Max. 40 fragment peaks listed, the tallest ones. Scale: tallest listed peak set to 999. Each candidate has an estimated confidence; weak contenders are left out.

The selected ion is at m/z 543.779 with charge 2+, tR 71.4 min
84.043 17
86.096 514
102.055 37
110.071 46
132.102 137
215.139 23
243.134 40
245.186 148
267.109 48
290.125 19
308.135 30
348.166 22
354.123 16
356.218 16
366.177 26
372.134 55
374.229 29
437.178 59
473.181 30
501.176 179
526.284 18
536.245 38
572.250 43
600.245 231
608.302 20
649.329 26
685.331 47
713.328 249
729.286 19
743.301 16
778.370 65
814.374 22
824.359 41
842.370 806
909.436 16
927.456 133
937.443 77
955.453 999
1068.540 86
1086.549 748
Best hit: SM(ox)HEVIELL
Confidence: 0.99
Modifications: oxidation on M2
Elemental formula: C47H79N11O16S
Monoisotopic mass: 1085.5427 Da
Matched intensity: 96%
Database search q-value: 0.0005
Protein: Zinc finger protein 618 (ZNF618, Q5T7W0)
Position in protein: 657-665
Species: Homo sapiens
Order not shown by the fragments: S1-H3
Fragment annotation: 84.043 (E-H2O immonium), 86.096 (L/I immonium), 102.055 (E immonium), 110.071 (H immonium), 132.102 (y(1)), 215.139 (int. IE-CO), 243.134 (int. IE), 245.186 (y(2)), 267.109 (int. HE), 308.135 (b(3)-CH4SO), 348.166 (b(6)-H2O²⁺), 354.123 (b(3)-H2O), 356.218 (y(3)-H2O), 366.177 (int. HEV), 372.134 (b(3)), 374.229 (y(3)), 437.178 (b(4)-CH4SO), 473.181 (a(4)), 501.176 (b(4)), 536.245 (b(5)-CH4SO), 572.250 (a(5)), 600.245 (b(5)), 649.329 (b(6)-CH4SO), 685.331 (a(6)), 713.328 (b(6)), 778.370 (b(7)-CH4SO), 814.374 (a(7)), 824.359 (b(7)-H2O), 842.370 (b(7)), 927.456 (a(8)), 937.443 (b(8)-H2O), 955.453 (b(8)), 1086.549 (precursor)

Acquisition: The sample was prepared from Homo sapiens. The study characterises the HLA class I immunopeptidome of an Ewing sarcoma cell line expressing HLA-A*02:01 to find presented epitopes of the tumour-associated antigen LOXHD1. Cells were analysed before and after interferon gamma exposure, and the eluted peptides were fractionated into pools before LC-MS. Conditions of this sample: run type: fraction series; strain: SK-N-MC expressing HLA-A*02:01; material: cells; health: Ewing sarcoma; treatment: untreated; extract: HLA class I peptides (bb7.2 immunoprecipitation); fraction: 3. Prep note: protease digestion skipped. The peptides were measured on Orbitrap Fusion.